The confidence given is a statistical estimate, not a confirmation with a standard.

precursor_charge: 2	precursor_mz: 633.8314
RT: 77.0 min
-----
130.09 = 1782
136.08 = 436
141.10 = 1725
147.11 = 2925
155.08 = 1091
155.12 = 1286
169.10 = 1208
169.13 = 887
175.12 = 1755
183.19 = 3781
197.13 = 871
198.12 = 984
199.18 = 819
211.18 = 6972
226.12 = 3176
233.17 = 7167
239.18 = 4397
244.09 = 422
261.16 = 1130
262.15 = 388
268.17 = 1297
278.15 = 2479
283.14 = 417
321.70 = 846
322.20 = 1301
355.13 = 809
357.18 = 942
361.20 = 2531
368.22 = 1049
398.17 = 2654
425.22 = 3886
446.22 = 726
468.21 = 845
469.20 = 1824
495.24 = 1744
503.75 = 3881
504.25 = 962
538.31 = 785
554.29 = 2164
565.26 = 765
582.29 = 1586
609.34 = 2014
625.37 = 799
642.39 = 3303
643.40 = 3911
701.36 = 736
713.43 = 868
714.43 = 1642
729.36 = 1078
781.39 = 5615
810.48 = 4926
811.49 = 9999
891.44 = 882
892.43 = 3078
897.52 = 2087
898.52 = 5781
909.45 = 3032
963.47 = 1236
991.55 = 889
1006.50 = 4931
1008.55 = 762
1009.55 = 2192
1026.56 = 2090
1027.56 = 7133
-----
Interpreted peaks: 147.11: y1 +K, 278.15: y2 +M, 425.22: y3 +F, 538.31: y4 +I, 609.34: y5 +A, 781.39: y7 +GD, 909.45: y8 +Q, 1006.50: y9 +P, 503.75: y9++, 261.16: b2 +FI, 729.36: b7, 130.09: y1-NH3, 891.44: y8-H2O, 892.43: y8-NH3, 446.22: y8-H2O++, 495.24: y9-NH3++, 233.17: a2, 701.36: a7, 244.09: internal-GDA, 283.14: internal-PQG, 357.18: internal-GDAI, 398.17: internal-PQGD, 469.20: internal-PQGDA, 582.29: internal-PQGDAI
Candidates:
1. FIPQGDAIFMK (prob. 0.99)
Calculated monoisotopic mass: 1265.6478 Da | Precursor error: +0.3 ppm | Cleavages seen: 8 of 10 | Measured neutral mass: 1265.648 Da | Residues whose order the peaks leave open: F1-I2, G5-D6

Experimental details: Derived from Cajanus cajan. Protease for the digest: trypsin. MS used: Q Exactive HF.